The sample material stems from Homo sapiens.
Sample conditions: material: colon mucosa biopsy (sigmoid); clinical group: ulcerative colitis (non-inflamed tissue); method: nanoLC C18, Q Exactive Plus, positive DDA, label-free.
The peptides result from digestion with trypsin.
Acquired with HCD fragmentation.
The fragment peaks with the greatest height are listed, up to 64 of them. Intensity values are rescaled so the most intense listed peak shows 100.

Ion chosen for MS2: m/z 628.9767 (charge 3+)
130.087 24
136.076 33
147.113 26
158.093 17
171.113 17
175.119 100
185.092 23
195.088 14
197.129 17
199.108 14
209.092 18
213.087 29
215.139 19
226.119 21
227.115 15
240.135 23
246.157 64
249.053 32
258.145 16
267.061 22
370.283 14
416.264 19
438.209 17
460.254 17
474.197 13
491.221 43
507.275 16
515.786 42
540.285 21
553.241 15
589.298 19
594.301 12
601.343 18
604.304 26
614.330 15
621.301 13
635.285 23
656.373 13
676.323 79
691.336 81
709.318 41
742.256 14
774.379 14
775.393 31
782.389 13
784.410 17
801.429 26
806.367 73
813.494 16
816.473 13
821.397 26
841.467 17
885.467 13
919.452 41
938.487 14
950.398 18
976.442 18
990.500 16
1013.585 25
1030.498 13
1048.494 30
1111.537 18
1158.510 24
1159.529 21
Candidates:
  DKGHDGVKELDSLNSDR | 99%
Modified residues: none
Formula: C76H125N25O31
Calculated mass: 1883.8973 Da
Precursor mass error: +5.8 ppm
Bond coverage: 11 of 16
Protein: D-beta-hydroxybutyrate dehydrogenase, mitochondrial (BDH1, Q02338)
Species: Homo sapiens
Assigned peaks: 158.093 [y1-NH3] | 175.119 [y1] | 226.119 [b2-H2O] | 438.209 [b4] | 474.197 [y4-NH3] | 491.221 [y4] | 540.285 [b10++] | 553.241 [b5] | 604.304 [y5] | 691.336 [y6] | 709.318 [b7] | 806.367 [y7] | 821.397 [y15++] | 919.452 [y8] | 1030.498 [y9-H2O] | 1048.494 [y9]